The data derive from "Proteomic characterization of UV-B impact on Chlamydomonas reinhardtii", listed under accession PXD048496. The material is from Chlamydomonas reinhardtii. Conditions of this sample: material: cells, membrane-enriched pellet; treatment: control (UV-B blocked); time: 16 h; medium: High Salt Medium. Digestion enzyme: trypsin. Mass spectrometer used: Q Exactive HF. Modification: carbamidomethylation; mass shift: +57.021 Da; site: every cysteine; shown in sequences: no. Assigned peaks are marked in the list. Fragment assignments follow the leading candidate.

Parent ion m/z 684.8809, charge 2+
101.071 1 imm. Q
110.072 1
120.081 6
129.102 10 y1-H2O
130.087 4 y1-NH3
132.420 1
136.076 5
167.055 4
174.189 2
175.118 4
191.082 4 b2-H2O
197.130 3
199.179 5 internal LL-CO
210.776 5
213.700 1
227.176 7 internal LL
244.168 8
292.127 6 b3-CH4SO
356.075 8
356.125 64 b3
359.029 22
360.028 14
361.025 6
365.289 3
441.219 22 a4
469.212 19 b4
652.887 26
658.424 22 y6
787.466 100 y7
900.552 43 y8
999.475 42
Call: (-17.03)-QPM(+15.99)LLEAVNKVK [highly likely]
Theoretical neutral mass: 1367.7483 Da; Bond coverage: 4 of 11; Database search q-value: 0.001; Protein: Peroxisomal biogenesis factor 11 (CHLRE_06g263300v5, A0A2K3DMT5); Location: 80-91; Protein's organism: Chlamydomonas reinhardtii; Measured neutral mass: 1367.747 Da; Residues whose order the peaks leave open: Q1-M3, A7-K12